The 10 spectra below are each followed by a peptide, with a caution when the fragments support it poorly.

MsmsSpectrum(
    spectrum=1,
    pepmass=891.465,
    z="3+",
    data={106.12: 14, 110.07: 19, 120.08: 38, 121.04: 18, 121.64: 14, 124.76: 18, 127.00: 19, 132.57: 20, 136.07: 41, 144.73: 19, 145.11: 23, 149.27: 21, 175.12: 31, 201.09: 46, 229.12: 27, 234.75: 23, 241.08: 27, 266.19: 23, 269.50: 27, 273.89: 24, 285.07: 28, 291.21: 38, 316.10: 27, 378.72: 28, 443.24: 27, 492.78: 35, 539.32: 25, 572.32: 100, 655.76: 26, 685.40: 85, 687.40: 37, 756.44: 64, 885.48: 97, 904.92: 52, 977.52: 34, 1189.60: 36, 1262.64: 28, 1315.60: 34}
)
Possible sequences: {"(+144.10)-VQEAIAEVAAELNPDGSAQQQSK(+144.10) with an M+1 precursor": 0.90}
Residues whose order the peaks leave open: V1-A4, V8-N13, P14-D15, G16-S22
Identified fragments: 145.11 = tag ion; 291.21 = y1; 572.32 = b4; 685.40 = b5; 756.44 = b6; 885.48 = b7; 977.52 = y8; 1189.60 = y10

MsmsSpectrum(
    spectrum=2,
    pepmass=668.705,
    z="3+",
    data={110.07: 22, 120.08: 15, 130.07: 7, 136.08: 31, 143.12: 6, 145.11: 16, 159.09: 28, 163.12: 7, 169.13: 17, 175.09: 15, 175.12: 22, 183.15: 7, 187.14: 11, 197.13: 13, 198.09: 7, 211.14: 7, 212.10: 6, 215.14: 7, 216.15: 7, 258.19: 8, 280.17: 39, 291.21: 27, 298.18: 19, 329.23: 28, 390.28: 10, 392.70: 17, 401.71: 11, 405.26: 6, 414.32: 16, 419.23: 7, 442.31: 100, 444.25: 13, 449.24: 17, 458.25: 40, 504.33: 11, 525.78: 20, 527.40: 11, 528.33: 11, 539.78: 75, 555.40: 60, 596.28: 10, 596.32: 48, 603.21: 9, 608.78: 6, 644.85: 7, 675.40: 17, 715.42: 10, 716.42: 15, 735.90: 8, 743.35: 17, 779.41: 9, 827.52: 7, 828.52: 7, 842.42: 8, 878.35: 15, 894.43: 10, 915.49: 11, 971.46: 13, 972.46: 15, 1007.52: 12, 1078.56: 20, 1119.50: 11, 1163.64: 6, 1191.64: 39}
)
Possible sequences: {"(+144.10)-HHGPQTLYLPVTLSSIP": 0.75}
Identified fragments: 110.07 = immonium H; 136.08 = immonium Y; 145.11 = tag ion; 211.14 = y2-H2O; 298.18 = y3-H2O; 392.70 = b6-H2O^2; 401.71 = b6^2; 419.23 = b2; 449.24 = b7-H2O^2; 458.25 = b7^2; 539.78 = b8^2; 596.32 = b9^2; 644.85 = b10^2; 716.42 = y7; 735.90 = b12-H2O^2; 915.49 = b7; 1078.56 = b8; 1163.64 = a9; 1191.64 = b9

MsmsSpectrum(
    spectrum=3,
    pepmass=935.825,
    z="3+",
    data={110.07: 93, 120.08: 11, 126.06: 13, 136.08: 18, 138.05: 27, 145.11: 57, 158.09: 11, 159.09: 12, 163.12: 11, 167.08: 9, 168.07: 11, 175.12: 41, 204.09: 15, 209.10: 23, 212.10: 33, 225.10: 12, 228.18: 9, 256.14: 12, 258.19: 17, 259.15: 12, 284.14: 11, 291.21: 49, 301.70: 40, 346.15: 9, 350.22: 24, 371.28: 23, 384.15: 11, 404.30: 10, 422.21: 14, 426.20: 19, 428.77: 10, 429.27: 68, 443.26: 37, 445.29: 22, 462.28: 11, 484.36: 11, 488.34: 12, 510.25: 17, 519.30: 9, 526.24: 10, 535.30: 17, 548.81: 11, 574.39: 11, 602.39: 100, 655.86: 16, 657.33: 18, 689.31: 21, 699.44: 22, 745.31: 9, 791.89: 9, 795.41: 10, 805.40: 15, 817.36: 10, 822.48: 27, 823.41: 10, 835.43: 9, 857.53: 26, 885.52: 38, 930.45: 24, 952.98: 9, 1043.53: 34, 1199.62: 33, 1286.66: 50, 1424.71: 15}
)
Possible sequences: {"(+144.10)-AK(+144.10)NPWPNVDAHSGVLLQYYGMR with an M+1 precursor": 0.99}
Residues whose order the peaks leave open: A1-K2, P6-N7, A10-H11, G13-V14, Y19-M21
Identified fragments: 110.07 = immonium H; 136.08 = immonium Y; 145.11 = tag ion; 158.09 = y1-NH3; 159.09 = immonium W; 175.12 = y1; 209.10 = int AH; 212.10 = int NP; 225.10 = int HS; 256.14 = int PW-CO; 284.14 = int PW; 301.70 = b3^2; 346.15 = y3-NH3; 350.22 = b4^2; 384.15 = int YYG; 426.20 = int PNVD; 443.26 = b5^2; 488.34 = b2; 526.24 = y4; 548.81 = b7^2; 574.39 = a3; 602.39 = b3; 655.86 = b9^2; 689.31 = y5; 699.44 = b4; 805.40 = y14^2; 817.36 = y6; 823.41 = b13-NH3^2; 857.53 = a5; 885.52 = b5; 930.45 = y7; 1043.53 = y8; 1199.62 = y10; 1286.66 = y11

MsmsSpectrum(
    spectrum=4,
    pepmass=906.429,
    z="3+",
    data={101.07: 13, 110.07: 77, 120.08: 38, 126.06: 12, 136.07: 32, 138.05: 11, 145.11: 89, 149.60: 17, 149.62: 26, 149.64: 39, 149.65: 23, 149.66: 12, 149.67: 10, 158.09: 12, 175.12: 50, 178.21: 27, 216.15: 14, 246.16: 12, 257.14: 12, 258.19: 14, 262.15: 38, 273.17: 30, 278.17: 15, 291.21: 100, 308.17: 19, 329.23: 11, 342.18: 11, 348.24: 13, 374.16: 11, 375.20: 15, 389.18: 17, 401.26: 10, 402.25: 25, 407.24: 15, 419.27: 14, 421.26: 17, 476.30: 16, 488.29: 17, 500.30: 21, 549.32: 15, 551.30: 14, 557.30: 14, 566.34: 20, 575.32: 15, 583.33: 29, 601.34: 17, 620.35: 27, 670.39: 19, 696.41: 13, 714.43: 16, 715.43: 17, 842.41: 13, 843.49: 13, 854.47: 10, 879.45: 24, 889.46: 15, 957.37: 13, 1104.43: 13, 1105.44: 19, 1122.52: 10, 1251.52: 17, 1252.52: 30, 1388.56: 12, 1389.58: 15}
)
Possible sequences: {"(+144.10)-QLNTIQNAEAVHFFC(+57.02)NYEESR with an M+3 precursor": 0.70, "(+144.10)-QLNTIQN(+0.98)AEAVHFFC(+57.02)NYEESR with an M+2 precursor": 0.20}
Deamidation and a 13C precursor both add about 1 Da.
Identified fragments, taking the likeliest candidate: 101.07 = immonium Q; 110.07 = immonium H; 120.08 = immonium F; 136.07 = immonium Y; 145.11 = tag ion; 158.09 = y1-NH3; 175.12 = y1; 262.15 = y2; 273.17 = b1; 308.17 = int AVH; 500.30 = b3; 583.33 = b4-H2O; 601.34 = b4; 696.41 = b5-H2O; 714.43 = b5; 715.43 = b5 13C; 879.45 = b14^2; 957.37 = y7; 1104.43 = y8; 1105.44 = y8 13C; 1251.52 = y9; 1252.52 = y9 13C; 1388.56 = y10

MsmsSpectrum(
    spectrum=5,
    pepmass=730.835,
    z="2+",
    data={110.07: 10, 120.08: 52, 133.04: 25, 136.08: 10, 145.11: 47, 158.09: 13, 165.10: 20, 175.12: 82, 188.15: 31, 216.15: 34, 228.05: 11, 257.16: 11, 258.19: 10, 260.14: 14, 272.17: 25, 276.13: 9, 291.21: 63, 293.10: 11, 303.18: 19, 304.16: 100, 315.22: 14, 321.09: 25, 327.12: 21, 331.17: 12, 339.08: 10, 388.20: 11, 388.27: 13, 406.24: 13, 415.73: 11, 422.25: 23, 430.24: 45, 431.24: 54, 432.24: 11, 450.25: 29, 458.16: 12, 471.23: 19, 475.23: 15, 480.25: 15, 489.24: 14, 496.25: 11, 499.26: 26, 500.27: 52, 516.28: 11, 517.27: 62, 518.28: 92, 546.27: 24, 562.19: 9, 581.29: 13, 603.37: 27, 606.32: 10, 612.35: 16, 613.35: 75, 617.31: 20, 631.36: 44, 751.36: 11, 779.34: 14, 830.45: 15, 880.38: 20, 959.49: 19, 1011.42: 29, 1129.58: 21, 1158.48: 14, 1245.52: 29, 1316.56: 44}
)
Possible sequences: {"(+144.10)-ASFMTSIC(+57.02)DER": 0.99}
Residues whose order the peaks leave open: S6-D9
Identified fragments: 120.08 = immonium F; 133.04 = immonium C(cam); 145.11 = tag ion; 158.09 = y1-NH3; 175.12 = y1; 188.15 = a1; 216.15 = b1; 303.18 = b2; 304.16 = y2; 422.25 = a3; 432.24 = b3-H2O; 450.25 = b3; 562.19 = y4-NH3; 581.29 = b4; 751.36 = b6-H2O; 779.34 = y6; 880.38 = y7; 1011.42 = y8; 1158.48 = y9; 1245.52 = y10

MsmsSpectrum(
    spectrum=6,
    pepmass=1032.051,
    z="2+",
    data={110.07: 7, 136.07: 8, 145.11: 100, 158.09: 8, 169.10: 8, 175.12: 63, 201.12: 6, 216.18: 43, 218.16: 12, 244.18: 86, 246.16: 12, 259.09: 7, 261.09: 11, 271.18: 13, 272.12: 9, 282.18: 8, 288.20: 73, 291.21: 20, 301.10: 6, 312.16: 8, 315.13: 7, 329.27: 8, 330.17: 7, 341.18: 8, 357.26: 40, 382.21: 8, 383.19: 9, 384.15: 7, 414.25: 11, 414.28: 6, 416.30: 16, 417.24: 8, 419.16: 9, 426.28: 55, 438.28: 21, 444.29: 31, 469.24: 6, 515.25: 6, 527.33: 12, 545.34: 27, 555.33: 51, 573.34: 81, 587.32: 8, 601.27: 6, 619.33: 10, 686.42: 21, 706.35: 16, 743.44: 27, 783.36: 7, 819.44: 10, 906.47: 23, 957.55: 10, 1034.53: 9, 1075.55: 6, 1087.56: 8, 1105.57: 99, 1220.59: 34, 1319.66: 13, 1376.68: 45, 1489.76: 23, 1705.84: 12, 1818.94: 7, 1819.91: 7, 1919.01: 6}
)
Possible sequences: {"(+144.10)-VLSELGVDAQSLSAMEIR with an M+1 precursor": 0.99}
Residues whose order the peaks leave open: A14-M15
Identified fragments: 145.11 = tag ion; 158.09 = y1-NH3; 175.12 = y1; 201.12 = int LS; 216.18 = a1; 244.18 = b1; 261.09 = int ME; 271.18 = y2-NH3; 272.12 = int GVD; 288.20 = y2; 312.16 = int LSE-H2O; 315.13 = int DAQ; 329.27 = a2; 330.17 = int LSE; 357.26 = b2; 416.30 = a3; 417.24 = y3; 419.16 = int SAME; 426.28 = b3-H2O; 444.29 = b3; 545.34 = a4; 555.33 = b4-H2O; 573.34 = b4; 619.33 = y5; 686.42 = b5; 706.35 = y6; 743.44 = b6; 819.44 = y7; 906.47 = y8; 957.55 = b8; 1034.53 = y9; 1087.56 = y10-H2O; 1105.57 = y10; 1220.59 = y11; 1319.66 = y12; 1376.68 = y13; 1489.76 = y14; 1705.84 = y16; 1818.94 = y17

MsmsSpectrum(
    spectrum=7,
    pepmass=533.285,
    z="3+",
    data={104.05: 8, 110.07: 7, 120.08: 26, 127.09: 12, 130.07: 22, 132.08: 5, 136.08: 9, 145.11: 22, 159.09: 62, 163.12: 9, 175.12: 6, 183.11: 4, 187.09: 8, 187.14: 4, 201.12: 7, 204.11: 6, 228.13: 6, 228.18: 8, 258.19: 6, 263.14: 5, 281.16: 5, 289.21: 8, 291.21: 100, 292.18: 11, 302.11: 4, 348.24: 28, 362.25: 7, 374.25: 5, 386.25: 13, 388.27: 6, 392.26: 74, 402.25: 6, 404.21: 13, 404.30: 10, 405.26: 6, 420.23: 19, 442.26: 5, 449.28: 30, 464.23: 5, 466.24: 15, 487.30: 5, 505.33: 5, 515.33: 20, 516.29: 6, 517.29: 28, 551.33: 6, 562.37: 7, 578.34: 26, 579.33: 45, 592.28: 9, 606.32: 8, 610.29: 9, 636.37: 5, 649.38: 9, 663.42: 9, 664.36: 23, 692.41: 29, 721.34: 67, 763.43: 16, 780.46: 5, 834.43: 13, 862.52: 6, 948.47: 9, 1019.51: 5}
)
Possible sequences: {"(+144.10)-FQWDLNAWTK(+144.10) with an M+1 precursor": 0.99}
Residues whose order the peaks leave open: none
Identified fragments: 120.08 = immonium F; 145.11 = tag ion; 159.09 = immonium W; 228.13 = int LN; 281.16 = y3-NH3^2; 291.21 = y1; 292.18 = b1; 302.11 = int WD; 374.25 = y2-H2O; 392.26 = y2; 420.23 = b2; 578.34 = y3; 606.32 = b3; 649.38 = y4; 721.34 = b4; 763.43 = y5; 834.43 = b5; 948.47 = b6; 1019.51 = b7

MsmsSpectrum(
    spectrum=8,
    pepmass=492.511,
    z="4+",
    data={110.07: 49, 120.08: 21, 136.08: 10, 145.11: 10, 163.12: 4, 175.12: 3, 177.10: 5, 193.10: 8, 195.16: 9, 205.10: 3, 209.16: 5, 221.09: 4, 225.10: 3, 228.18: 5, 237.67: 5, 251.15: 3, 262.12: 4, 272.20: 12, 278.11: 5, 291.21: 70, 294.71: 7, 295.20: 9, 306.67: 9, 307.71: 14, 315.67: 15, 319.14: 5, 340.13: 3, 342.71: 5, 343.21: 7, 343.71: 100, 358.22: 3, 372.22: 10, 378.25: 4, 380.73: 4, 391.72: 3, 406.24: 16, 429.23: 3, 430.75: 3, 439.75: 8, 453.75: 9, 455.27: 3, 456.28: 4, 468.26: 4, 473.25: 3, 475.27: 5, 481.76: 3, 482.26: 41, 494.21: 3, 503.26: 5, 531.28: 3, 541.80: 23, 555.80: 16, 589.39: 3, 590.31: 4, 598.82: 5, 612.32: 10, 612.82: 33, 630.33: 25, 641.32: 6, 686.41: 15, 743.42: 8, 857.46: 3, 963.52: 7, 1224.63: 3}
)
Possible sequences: {"(+144.10)-K(+144.10)GPN(+0.98)GYGFNLHSDK(+144.10)": 0.98}
Residues whose order the peaks leave open: P3-N4, H11-S12
Identified fragments: 110.07 = immonium H; 120.08 = immonium F; 136.08 = immonium Y; 145.11 = tag ion; 177.10 = int GF-CO; 193.10 = int GY-CO; 205.10 = int GF; 209.16 = b1^2; 221.09 = int GY; 225.10 = int HS; 237.67 = b2^2; 251.15 = int LH; 262.12 = int FN; 278.11 = int GYG; 291.21 = y1; 306.67 = y4-H2O^2; 315.67 = y4^2; 319.14 = int GFN; 340.13 = int HSD; 343.71 = b4^2; 372.22 = b5^2; 406.24 = y2; 429.23 = y6^2; 453.75 = b6^2; 473.25 = b7-H2O^2; 475.27 = y3-H2O; 482.26 = b7^2; 531.28 = y8^2; 555.80 = b8^2; 612.32 = y4-H2O; 612.82 = b9^2; 630.33 = y4; 641.32 = y10^2; 686.41 = b4; 743.42 = b5; 857.46 = y6; 963.52 = b7; 1224.63 = b9

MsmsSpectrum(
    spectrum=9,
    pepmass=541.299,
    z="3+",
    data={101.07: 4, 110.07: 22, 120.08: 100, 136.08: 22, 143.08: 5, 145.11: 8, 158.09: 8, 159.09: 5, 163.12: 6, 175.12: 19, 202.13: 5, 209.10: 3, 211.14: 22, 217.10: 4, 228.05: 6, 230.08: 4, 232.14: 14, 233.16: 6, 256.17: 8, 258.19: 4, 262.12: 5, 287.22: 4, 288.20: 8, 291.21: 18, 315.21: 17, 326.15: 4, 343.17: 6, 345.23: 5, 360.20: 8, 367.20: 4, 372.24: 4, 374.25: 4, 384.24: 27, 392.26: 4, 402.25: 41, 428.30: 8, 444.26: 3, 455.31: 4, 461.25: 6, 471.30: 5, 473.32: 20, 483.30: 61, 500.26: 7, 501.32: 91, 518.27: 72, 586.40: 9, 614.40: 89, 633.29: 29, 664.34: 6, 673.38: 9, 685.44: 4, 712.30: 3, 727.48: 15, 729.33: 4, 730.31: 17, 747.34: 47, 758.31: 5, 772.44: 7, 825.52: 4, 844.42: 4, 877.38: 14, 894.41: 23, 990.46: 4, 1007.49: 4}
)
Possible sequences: {"(+144.10)-GLSVLLFNDGTQGR with an M+1 precursor": 0.99}
Residues whose order the peaks leave open: none
Identified fragments: 101.07 = immonium Q; 120.08 = immonium F; 145.11 = tag ion; 158.09 = y1-NH3; 175.12 = y1; 202.13 = b1; 230.08 = int ND; 232.14 = y2; 262.12 = int FN; 287.22 = a2; 315.21 = b2; 343.17 = y3-NH3; 360.20 = y3; 374.25 = a3; 384.24 = b3-H2O; 402.25 = b3; 461.25 = y4; 473.32 = a4; 483.30 = b4-H2O; 500.26 = y5-H2O; 501.32 = b4; 518.27 = y5; 586.40 = a5; 614.40 = b5; 633.29 = y6; 727.48 = b6; 729.33 = y7-H2O; 730.31 = y7-NH3; 747.34 = y7; 877.38 = y8-NH3; 894.41 = y8; 990.46 = y9-NH3; 1007.49 = y9

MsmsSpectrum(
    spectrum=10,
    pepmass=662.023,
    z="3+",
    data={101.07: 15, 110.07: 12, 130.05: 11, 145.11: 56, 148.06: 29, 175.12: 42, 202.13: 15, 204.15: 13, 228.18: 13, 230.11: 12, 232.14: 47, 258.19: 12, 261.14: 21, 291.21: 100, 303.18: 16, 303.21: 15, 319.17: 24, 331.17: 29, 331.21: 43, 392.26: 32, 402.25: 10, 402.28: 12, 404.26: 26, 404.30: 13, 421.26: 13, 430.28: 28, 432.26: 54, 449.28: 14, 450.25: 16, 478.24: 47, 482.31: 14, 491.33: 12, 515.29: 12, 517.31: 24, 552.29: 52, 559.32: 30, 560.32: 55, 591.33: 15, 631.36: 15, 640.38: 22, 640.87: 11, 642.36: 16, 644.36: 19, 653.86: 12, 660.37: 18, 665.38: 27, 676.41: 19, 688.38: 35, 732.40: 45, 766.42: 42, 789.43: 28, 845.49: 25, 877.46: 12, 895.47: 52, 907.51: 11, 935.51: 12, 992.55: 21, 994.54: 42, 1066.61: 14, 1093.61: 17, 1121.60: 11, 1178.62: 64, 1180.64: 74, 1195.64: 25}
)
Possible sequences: {"(+144.10)-SSIQQTPQNRPITQLE": 0.99}
Residues whose order the peaks leave open: P7-Q14
Identified fragments: 101.07 = immonium Q; 130.05 = y1-H2O; 145.11 = tag ion; 148.06 = y1; 204.15 = a1; 232.14 = b1; 261.14 = y2; 319.17 = b2; 404.26 = a3; 432.26 = b3; 560.32 = b4; 688.38 = b5; 789.43 = b6; 1178.62 = y10-NH3; 1195.64 = y10

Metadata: The material is from Mus musculus. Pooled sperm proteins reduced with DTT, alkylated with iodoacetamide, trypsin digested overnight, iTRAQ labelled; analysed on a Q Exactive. Sample details: material: sperm; itraq mix: Cmtm4 knockout and wild type. Digestion enzyme: trypsin. Mass spectrometer used: Q Exactive.